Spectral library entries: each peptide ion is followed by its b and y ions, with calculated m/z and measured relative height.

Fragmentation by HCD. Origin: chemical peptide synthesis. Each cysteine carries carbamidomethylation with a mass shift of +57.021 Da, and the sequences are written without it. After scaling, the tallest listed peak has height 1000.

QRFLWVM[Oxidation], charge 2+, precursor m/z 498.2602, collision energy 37
166.053/1000 y1+
265.122/270 y2+
285.167/150 b2+
366.203/10 b5++
432.235/120 b3+
451.201/20 y3+
545.319/450 b4+
731.399/700 b5+
830.467/120 b6+

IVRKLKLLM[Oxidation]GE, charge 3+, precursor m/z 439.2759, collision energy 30
148.060/1000 y1+
205.082/673 y2+
213.160/77 b2+
305.724/135 b5++
352.117/96 y3+
369.261/481 b3+
369.771/154 b6++
426.313/212 b7++
482.855/500 b8++
497.356/231 b4+
552.334/58 y9++
556.373/654 b9++
584.884/731 b10++
601.868/250 y10++
610.440/115 b5+
738.535/96 b6+
851.619/58 b7+
964.703/38 b8+

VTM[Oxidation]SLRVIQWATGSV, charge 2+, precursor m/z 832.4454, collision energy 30
118.086/90 y1+
201.123/80 b2+
205.118/370 y2+
262.140/180 y3+
363.187/260 y4+
402.226/40 b7++
434.225/140 y5+
458.768/40 b8++
522.797/300 b9++
615.837/250 b10++
620.304/110 y6+
651.355/180 b11++
701.879/80 b12++
704.376/110 b6+
748.362/60 y7+
803.444/130 b7+
916.528/500 b8+
1044.587/1000 b9+
1116.616/70 y10+
1230.666/410 b10+
1301.703/460 b11+
1316.732/40 y12+
1402.751/90 b12+
1459.773/30 b13+

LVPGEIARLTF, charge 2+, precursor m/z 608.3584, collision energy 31
166.086/40 y1+
213.160/70 b2+
267.134/30 y2+
502.282/1000 y9++
536.319/30 y4+
607.356/130 y5+
720.440/130 y6+
849.483/100 y7+
906.504/320 y8+
1003.557/370 y9+

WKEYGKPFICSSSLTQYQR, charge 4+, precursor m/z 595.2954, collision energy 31
175.119/300 y1+
233.624/40 y3++
297.653/50 y4++
303.178/240 y2+
315.182/160 b2+
348.177/170 y5++
437.218/50 b10+++
444.224/130 b3+
445.232/20 b7++
466.241/1000 y3+
518.766/70 b8++
524.250/40 b13+++
575.308/150 b9++
591.298/100 y15+++
594.299/930 y4+
607.287/70 b4+
655.324/120 b10++
664.309/30 b5+
695.347/950 y5+
698.840/80 b11++
731.365/40 y18+++
742.356/110 b12++
785.872/340 b13++
792.404/130 b6+
808.431/120 y6+
842.414/140 b14++
892.937/50 b15++
895.463/90 y7+
982.495/20 y8+
1036.525/30 b8+
1038.498/20 b17++
1149.609/70 b9+

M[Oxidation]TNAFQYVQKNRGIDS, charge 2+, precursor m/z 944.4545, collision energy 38
249.090/1000 b2+
363.133/380 b3+
434.170/510 b4+
547.283/140 y5+
581.239/60 b5+
590.309/30 y10++
661.326/300 y6+
763.392/20 y13++
789.421/310 y7+
820.413/40 y14++
917.480/440 y8+
1016.548/460 y9+
1179.612/600 y10+
1307.670/380 y11+
1454.739/270 y12+
1525.776/130 y13+
1639.819/60 y14+

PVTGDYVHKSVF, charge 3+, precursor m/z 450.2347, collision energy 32
166.086/1000 y1+
197.128/480 b2+
265.155/120 y2+
298.176/110 b3+
309.174/170 y5++
352.187/10 y3+
355.198/30 b4+
358.708/60 y6++
440.240/100 y7++
470.225/320 b5+
480.282/310 y4+
497.753/50 y8++
499.259/30 b9++
526.264/140 y9++
542.775/60 b10++
576.788/330 y10++
617.341/570 y5+
626.322/60 y11++
633.288/110 b6+
716.409/110 y6+
732.356/20 b7+
869.415/30 b8+
879.472/60 y7+
994.499/30 y8+
1051.521/100 y9+
1152.568/40 y10+

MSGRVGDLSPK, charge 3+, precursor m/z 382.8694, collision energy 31
147.113/190 y1+
219.080/20 b2+
244.166/1000 y2+
331.198/150 y3+
444.282/160 y4+
464.764/140 y9++
508.280/820 y10++
559.309/10 y5+
616.330/40 y6+
703.319/30 b7+
715.398/40 y7+

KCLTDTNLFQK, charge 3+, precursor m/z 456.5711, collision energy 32
147.113/555 y1+
252.136/20 b4++
268.166/61 y4++
275.171/384 y2+
289.133/232 b2+
325.187/30 y5++
360.173/30 b6++
375.711/10 y6++
402.217/354 b3+
422.240/1000 y3+
433.224/40 y7++
473.737/20 b8++
503.265/232 b4+
535.324/464 y4+
618.292/656 b5+
620.306/20 y10++
649.367/273 y5+
719.339/152 b6+
750.414/61 y6+
833.382/232 b7+
865.441/20 y7+
946.466/30 b8+